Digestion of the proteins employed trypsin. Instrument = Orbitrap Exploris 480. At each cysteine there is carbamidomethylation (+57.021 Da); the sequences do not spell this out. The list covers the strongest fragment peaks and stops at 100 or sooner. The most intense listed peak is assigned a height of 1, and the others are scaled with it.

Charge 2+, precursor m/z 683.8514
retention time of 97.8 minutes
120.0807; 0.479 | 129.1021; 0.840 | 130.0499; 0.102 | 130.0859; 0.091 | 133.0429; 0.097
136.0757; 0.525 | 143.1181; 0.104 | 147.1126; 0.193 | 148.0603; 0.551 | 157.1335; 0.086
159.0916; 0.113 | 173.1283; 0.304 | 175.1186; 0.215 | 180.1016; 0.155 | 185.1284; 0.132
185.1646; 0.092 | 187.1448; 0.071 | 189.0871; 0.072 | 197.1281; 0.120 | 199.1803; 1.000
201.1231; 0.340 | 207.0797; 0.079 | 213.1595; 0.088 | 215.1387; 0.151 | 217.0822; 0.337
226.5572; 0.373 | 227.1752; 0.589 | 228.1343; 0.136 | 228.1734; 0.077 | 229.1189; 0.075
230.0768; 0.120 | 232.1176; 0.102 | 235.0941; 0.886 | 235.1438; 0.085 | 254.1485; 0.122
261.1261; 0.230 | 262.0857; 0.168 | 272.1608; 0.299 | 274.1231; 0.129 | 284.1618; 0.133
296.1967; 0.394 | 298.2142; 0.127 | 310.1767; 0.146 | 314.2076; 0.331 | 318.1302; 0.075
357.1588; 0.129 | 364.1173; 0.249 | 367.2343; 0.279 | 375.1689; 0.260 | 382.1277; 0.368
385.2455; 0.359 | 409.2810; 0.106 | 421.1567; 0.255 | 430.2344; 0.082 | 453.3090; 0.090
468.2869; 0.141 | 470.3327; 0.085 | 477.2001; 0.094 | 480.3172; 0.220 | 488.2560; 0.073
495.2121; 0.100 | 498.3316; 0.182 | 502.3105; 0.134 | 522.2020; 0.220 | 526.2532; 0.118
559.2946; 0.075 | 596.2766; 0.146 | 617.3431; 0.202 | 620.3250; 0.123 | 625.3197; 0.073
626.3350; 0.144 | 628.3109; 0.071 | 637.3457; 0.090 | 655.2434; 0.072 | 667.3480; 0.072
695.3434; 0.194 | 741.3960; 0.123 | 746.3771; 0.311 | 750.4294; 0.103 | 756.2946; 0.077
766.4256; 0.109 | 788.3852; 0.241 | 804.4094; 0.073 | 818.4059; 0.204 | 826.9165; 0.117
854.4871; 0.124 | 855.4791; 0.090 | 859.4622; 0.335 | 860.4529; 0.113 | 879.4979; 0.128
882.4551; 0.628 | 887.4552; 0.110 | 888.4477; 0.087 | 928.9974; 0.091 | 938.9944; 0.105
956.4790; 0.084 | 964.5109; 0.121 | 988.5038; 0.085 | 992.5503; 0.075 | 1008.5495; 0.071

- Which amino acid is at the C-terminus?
  Residue: glutamate (E).

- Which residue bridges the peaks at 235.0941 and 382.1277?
  Measured gap 147.0336 versus residue mass 147.0354: a match to methionine (M) with oxidation.

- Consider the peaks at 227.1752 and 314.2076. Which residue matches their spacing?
  Spacing 87.0324 -> serine (S), residue mass 87.0320.

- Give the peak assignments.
  y1 +E (148.06), y2 +S (235.09), y3 +M[Oxidation] (382.13), y4 +L (495.21), y5 +C (655.24), y6 +T (756.29), b2 +LL (227.18), b3 +S (314.21), b5 +LA (498.33), y1-H2O (130.05), y2-H2O (217.08), y3-CH4SO (318.13), y3-H2O (364.12), y4-H2O (477.20), b3-H2O (296.20), b4-H2O (409.28), b5-H2O (480.32), b8-H2O (854.49), a2 (199.18), a5 (470.33), internal SLA-H2O (254.15), internal SLA (272.16), internal LAL (298.21), internal LTC-H2O (357.16), internal LTC (375.17), internal LSLA (385.25), internal CLM[Oxidation] (421.16), internal LTCL (488.26), internal TCLM[Oxidation] (522.20), imm C(cam) (133.04)

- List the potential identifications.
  {"LLSLALTCLM[Oxidation]SE": 0.98}
Probable second peptide in the scan: DGGM[Oxidation]EIIWYLR (2+), giving y1 (175.12), b3 (230.08), y4 (637.35), y5 (750.43), y7 (992.55)